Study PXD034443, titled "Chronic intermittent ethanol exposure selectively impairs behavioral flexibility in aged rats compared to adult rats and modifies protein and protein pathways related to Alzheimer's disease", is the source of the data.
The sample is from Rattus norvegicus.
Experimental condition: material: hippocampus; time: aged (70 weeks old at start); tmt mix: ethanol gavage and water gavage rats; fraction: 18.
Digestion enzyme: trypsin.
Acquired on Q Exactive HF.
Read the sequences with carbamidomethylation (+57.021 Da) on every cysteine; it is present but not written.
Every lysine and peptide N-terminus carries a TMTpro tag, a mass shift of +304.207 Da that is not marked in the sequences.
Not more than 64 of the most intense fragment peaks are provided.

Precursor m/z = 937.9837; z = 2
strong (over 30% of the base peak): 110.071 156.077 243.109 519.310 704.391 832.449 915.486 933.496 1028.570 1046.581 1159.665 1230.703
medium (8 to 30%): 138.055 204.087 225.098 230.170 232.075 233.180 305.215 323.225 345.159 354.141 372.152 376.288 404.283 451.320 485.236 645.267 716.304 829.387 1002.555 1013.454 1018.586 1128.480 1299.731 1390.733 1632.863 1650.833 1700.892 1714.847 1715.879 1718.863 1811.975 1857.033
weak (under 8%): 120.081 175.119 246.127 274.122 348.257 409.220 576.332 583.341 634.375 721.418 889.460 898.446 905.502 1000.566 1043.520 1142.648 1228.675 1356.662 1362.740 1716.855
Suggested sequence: VDGQQTIIACIESH [99%]
Mods: only the fixed ones
Elemental formula: C73[13C]7H132N20[15N]2O27S
Theoretical neutral mass: 1873.9529 Da
Precursor error: -0.0 ppm
Intensity explained: 78%
Backbone bonds with an ion: 13 of 13
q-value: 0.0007
Protein: F-actin-capping protein subunit alpha-2 (Capza2, Q3T1K5)
Position in protein: 148-161
Taxon: Rattus norvegicus
Observed mass: 1873.953 Da
Order not fixed by the main ion series: none
Identified fragments:
m/z 933.496: b6
m/z 156.077: y1
m/z 1046.581: b7
m/z 915.486: b6-H2O
m/z 1159.665: b8
m/z 1028.570: b7-H2O
m/z 243.109: y2
m/z 110.071: imm(H)
m/z 832.449: b5
m/z 1230.703: b9
m/z 704.391: b4
m/z 519.310: b2
m/z 716.304: y6
m/z 372.152: y3
m/z 404.283: b1
m/z 225.098: y2-H2O
m/z 829.387: y7
m/z 645.267: y5
m/z 1390.733: b10
m/z 354.141: y3-H2O
m/z 305.215: tag ion
m/z 485.236: y4
m/z 1018.586: a7
m/z 345.159: int(IAC)
m/z 1632.863: b12
m/z 376.288: a1
m/z 232.075: int(AC)
m/z 576.332: b3
m/z 246.127: int(CI-CO)
m/z 1362.740: a10
m/z 905.502: a6
m/z 274.122: int(CI)
m/z 1356.662: y12
m/z 1043.520: y9
m/z 1142.648: b8-NH3